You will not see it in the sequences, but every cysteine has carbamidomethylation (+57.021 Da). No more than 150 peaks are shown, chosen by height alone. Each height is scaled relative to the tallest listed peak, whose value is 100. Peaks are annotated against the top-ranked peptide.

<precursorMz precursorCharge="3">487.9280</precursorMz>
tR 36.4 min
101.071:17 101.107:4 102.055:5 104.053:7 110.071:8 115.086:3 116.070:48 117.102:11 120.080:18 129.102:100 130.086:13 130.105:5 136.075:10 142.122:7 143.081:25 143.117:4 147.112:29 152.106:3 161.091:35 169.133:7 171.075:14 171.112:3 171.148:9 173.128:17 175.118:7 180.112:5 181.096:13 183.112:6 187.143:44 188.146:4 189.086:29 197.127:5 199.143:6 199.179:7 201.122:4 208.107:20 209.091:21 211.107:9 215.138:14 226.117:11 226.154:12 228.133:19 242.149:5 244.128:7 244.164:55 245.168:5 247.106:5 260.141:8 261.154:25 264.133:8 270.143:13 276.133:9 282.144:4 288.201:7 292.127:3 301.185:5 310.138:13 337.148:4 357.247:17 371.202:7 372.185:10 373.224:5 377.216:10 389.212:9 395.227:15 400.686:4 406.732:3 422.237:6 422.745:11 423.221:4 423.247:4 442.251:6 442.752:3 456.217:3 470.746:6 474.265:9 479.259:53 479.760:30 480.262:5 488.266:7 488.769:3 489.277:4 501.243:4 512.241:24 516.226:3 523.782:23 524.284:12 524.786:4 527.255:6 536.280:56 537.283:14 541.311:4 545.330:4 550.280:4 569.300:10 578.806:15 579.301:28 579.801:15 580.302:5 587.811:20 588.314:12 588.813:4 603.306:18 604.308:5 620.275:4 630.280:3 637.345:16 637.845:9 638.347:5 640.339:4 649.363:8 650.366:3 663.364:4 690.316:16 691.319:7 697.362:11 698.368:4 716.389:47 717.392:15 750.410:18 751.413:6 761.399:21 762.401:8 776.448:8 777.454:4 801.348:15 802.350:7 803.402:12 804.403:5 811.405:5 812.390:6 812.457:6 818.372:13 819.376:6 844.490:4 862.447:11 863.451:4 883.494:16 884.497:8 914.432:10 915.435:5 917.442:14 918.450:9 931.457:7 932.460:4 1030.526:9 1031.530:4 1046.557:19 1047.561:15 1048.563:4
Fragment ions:
m/z 147.112: y1 +K
m/z 244.164: y2 +P
m/z 357.247: y3 +L
m/z 812.457: y7
m/z 406.732: y7²⁺
m/z 883.494: y8 +A
m/z 442.251: y8²⁺
m/z 1046.557: y9 +Y
m/z 523.782: y9²⁺
m/z 587.811: y10²⁺ +Q
m/z 637.345: y11²⁺ +V
m/z 189.086: b2 +ST
m/z 129.102: y1-H2O
m/z 130.086: y1-NH3
m/z 226.154: y2-H2O
m/z 578.806: y10-H2O²⁺
m/z 579.301: y10-NH3²⁺
m/z 171.075: b2-H2O
m/z 270.143: b3-H2O
m/z 161.091: a2
m/z 423.221: internal PDLP
m/z 456.217: internal SRPD
m/z 101.071: Imm-Q
m/z 101.107: Imm-K
m/z 136.075: Imm-Y
m/z 130.105: y1-H2O M+1
m/z 245.168: y2 M+1
m/z 442.752: y8²⁺ M+1
m/z 524.284: y9²⁺ M+1
m/z 524.786: y9²⁺ M+2
m/z 579.801: y10-NH3²⁺ M+1
m/z 580.302: y10-NH3²⁺ M+2
m/z 588.314: y10²⁺ M+1
m/z 588.813: y10²⁺ M+2
m/z 637.845: y11²⁺ M+1
m/z 638.347: y11²⁺ M+2
m/z 884.497: y8 M+1
m/z 1047.561: y9 M+1
m/z 1048.563: y9 M+2
Match: STVQYASRPDLPK (firm, 99%)
Mods: none
Molecular formula: C64H104N18O21
Theoretical neutral mass: 1460.7623 Da
Error: -0.1 ppm
Matched intensity: 34%
Bond coverage: 8 of 12
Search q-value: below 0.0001
Protein match: Palmitoyl-protein thioesterase ABHD10, mitochondrial (ABHD10, A0A671TV69)
Observed mass: 1460.762 Da
Order not fixed by the main ion series: S1-T2, S7-D10

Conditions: The sample was prepared from Sparus aurata. The sample: material: skin mucus; treatment: hypoxia. Protease: trypsin. The mass spectrometer used for acquisition was Q Exactive.